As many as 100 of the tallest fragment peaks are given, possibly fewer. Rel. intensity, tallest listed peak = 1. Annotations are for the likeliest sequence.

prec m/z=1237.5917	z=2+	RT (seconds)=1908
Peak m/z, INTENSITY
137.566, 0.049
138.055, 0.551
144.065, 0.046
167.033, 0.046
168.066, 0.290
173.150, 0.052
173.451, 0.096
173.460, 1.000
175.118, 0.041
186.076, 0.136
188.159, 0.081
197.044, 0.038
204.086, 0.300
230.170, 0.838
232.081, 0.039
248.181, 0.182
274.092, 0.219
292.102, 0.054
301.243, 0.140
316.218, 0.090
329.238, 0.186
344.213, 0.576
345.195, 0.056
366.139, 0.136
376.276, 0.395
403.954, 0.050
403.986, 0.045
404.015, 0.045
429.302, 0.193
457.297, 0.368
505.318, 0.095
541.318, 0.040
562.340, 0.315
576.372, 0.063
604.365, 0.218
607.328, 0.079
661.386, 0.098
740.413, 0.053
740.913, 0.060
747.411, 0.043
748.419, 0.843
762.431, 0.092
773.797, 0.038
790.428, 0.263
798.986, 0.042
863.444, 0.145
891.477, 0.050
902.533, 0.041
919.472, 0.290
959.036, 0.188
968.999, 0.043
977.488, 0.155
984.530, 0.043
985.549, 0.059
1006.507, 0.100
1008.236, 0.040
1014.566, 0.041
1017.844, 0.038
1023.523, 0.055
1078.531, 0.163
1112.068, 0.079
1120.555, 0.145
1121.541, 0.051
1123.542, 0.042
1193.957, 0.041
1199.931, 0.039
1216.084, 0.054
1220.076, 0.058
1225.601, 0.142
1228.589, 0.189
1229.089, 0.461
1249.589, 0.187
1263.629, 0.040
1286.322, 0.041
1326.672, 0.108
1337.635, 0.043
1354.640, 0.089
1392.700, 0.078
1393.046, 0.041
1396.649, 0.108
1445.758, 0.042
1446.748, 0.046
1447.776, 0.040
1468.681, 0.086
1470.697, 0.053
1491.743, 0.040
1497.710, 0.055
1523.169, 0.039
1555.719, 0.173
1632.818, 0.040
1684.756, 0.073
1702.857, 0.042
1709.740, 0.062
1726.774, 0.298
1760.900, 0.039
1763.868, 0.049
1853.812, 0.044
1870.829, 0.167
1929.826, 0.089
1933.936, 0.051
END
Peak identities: y1 +K(tmt) at 376.28, y2 +E at 505.32, y3 +G at 562.34, y4 +W at 748.42, y5 +D at 863.44, y6 +N at 977.49, y7 +T at 1078.53, y8 +F at 1225.60, y9 +E at 1354.64, y10 +N at 1468.68, y11 +S at 1555.72, y12 +E at 1684.76, y14 +GE at 1870.83, b1 +(tmt)-N at 344.21, b2 +I at 457.30, b3 +F at 604.37, b4 +G at 661.39, b5 +E at 790.43, b6 +E at 919.47, b7 +S at 1006.51, b8 +N at 1120.56, b9 +E at 1249.59, b10 +F at 1396.65, b11 +T at 1497.71, b13 +ND at 1726.77, y14-NH3 at 1853.81, b13-NH3 at 1709.74, a1 at 316.22, a2 at 429.30, a3 at 576.37, a5 at 762.43, a6 at 891.48, precursor-H2O++ at 1228.59, precursor-NH3++ at 1229.09, tag ion at 230.17
What it could be:
- (tmt)-NIFGEESNEFTNDWGEK(tmt) - 0.90
Formula: C104[13C]8H162N24[15N]2O37
Mass error: -4.6 ppm
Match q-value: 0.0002
Residues whose order the peaks leave open: none

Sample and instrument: The sample comes from Homo sapiens. Conditions of this sample: material: sperm from semen; clinical group: normal. Protease: trypsin. Data were collected with HCD fragmentation on Orbitrap Fusion.